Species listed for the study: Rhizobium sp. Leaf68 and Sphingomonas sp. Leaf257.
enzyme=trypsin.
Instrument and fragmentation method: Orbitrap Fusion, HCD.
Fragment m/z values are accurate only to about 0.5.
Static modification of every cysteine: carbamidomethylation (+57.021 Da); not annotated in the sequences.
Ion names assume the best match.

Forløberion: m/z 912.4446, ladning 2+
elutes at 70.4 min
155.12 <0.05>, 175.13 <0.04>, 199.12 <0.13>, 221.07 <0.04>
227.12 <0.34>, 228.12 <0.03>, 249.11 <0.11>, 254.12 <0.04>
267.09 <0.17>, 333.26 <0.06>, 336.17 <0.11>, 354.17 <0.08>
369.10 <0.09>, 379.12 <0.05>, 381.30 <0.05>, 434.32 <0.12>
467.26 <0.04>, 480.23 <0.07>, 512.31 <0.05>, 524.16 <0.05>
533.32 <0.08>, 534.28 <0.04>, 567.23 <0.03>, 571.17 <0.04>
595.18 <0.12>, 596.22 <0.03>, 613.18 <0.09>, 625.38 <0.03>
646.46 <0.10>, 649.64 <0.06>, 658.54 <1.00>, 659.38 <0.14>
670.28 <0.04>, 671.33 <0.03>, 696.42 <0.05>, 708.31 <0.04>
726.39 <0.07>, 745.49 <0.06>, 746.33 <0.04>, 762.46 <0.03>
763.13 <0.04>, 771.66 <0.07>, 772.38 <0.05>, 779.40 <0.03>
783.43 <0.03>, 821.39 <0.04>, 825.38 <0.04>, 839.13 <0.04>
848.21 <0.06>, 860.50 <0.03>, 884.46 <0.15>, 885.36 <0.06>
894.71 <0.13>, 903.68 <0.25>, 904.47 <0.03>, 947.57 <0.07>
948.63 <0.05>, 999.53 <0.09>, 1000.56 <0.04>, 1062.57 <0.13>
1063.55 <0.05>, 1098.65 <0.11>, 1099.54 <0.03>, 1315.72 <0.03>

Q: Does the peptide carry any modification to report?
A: Negative.

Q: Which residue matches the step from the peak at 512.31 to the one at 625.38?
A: The difference is 113.07, which corresponds to leucine or isoleucine (L/I), residue mass 113.08.

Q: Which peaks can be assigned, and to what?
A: 175.13 = y1; 512.31 = y4; 625.38 = y5; 696.42 = y6; 884.46 = y8; 999.53 = y9; 1098.65 = y10; 779.40 = y15²⁺; 267.09 = b2; 354.17 = b3; 613.18 = b6; 726.39 = b7; 825.38 = b8; 249.11 = b2-H2O; 336.17 = b3-H2O; 467.26 = b4-H2O; 524.16 = b5-H2O; 595.18 = b6-H2O; 708.31 = b7-H2O; 903.68 = precursor-H2O²⁺; 885.36 = y8 iso1; 1000.56 = y9 iso1; 1099.54 = y10 iso1

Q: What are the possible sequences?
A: EHSMGAIVDGMALSHLR (prob. 99%)

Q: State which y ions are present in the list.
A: y1, y4, y5, y6, y8, y9, y10 and y15.